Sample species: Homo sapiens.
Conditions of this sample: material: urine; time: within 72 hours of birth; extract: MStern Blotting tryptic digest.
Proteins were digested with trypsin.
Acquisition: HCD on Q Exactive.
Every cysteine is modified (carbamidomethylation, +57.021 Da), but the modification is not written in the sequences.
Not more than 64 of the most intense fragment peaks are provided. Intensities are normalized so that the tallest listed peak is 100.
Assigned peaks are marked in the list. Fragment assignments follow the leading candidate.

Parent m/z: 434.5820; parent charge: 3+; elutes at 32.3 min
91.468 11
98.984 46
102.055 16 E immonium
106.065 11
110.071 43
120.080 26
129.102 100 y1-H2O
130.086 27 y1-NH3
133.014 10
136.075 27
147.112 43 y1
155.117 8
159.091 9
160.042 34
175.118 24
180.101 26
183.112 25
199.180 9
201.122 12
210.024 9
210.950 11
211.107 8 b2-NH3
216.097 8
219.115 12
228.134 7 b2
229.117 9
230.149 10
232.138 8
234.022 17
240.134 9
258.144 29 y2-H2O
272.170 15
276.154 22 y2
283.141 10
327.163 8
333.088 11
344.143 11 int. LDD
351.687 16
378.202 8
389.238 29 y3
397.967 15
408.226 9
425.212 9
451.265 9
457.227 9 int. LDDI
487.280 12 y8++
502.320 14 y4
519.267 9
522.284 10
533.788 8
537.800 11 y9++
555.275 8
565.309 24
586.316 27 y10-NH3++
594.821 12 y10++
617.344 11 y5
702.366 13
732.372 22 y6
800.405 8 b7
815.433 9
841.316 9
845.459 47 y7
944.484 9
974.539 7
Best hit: LNTKLDDILEK
Certainty: confident
Elemental formula: C57H100N14O20
Calculated mass: 1300.7238 Da
Share of listed intensity explained: 43%
Bonds covered: 10 of 10
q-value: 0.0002
Organism: Homo sapiens
Observed mass: 1300.724 Da